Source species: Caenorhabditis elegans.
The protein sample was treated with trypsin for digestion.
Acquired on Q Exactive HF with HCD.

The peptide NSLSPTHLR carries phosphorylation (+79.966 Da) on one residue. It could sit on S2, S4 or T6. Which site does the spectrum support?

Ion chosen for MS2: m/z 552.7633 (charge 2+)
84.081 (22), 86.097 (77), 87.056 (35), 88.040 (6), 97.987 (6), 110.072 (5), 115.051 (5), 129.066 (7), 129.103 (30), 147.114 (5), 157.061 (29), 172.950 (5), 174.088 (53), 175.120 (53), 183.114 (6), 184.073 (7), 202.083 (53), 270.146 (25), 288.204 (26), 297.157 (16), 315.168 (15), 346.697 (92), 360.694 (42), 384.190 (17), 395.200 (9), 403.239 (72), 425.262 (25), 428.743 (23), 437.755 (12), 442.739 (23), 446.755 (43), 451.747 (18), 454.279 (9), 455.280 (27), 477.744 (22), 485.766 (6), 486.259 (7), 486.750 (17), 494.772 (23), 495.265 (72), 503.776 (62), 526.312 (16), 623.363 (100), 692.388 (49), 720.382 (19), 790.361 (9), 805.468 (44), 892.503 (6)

The modification is on S4: NSLS(+79.97)PTHLR. The assignment to S4 agrees with b2 at 202.083, b3 at 315.168 and y6 at 790.361, while the assignment to S2 does not. Compatible with y4 at 526.312 and y5 at 623.363: S4. Not compatible: T6.

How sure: 99%
Fragment assignments: 86.10: imm. L/I; 87.06: a1; 110.07: imm. H; 174.09: a2; 175.12: y1; 184.07: b2-H2O; 202.08: b2; 288.20: y2; 297.16: b3-H2O; 315.17: b3; 346.70: y6-H3PO4^2+; 384.19: b4-H3PO4; 403.24: y7-H3PO4^2+; 425.26: y3; 446.76: y8-H3PO4^2+; 503.78: parent-H3PO4^2+; 526.31: y4; 623.36: y5; 692.39: y6-H3PO4; 790.36: y6; 805.47: y7-H3PO4; 892.50: y8-H3PO4